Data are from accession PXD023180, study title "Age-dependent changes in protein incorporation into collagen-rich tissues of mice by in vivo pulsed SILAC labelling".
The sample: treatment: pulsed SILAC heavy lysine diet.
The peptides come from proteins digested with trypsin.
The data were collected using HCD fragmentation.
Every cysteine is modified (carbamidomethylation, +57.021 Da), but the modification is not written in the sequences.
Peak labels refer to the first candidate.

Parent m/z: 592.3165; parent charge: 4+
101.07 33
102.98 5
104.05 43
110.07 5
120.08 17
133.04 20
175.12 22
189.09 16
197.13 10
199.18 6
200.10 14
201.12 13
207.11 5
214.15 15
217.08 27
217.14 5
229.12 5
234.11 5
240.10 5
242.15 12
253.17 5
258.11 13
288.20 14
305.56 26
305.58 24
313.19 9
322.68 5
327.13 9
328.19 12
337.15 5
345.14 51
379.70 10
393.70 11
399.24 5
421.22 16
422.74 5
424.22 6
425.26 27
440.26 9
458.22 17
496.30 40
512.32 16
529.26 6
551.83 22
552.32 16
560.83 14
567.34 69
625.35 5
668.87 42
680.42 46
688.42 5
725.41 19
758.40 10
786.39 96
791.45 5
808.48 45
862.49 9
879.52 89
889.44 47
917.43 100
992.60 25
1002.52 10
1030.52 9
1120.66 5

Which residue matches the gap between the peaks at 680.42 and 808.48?
Taking the difference yields 128.06, in agreement with glutamine (Q), residue mass 128.06.

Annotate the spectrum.
175.12 y_1 +R | 288.20 y_2 +L | 425.26 y_3 +H | 496.30 y_4 +A | 567.34 y_5 +A | 680.42 y_6 +L | 808.48 y_7 +Q | 879.52 y_8 +A | 440.26 y_8++ | 992.60 y_9 +I | 1120.66 y_10 +Q | 560.83 y_10++ | 625.35 y_11++ +E | 668.87 y_12++ +S | 725.41 y_13++ +I | 399.24 b_3 +IRE | 512.32 b_4 +L | 786.39 b_7 +CGG | 393.70 b_7++ | 917.43 b_8 +M | 1030.52 b_9 +I | 791.45 y_7-NH3 | 862.49 y_8-NH3 | 552.32 y_10-NH3++ | 253.17 b_2-NH3 | 758.40 a_7 | 889.44 a_8 | 1002.52 a_9 | 189.09 SE-CO internal | 200.10 AQ internal | 201.12 IS internal | 214.15 QI-CO internal | 217.08 SE internal | 240.10 EQ-H2O internal | 242.15 QI internal | 258.11 EQ internal | 313.19 QIA internal | 327.13 SEQ-H2O internal | 345.14 SEQ internal | 458.22 ISEQ internal | 101.07 imm Q | 104.05 imm M | 110.07 imm H | 133.04 imm C(cam)

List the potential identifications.
IRELCGGMISEQIAQLAAHLR
Match probability: 99%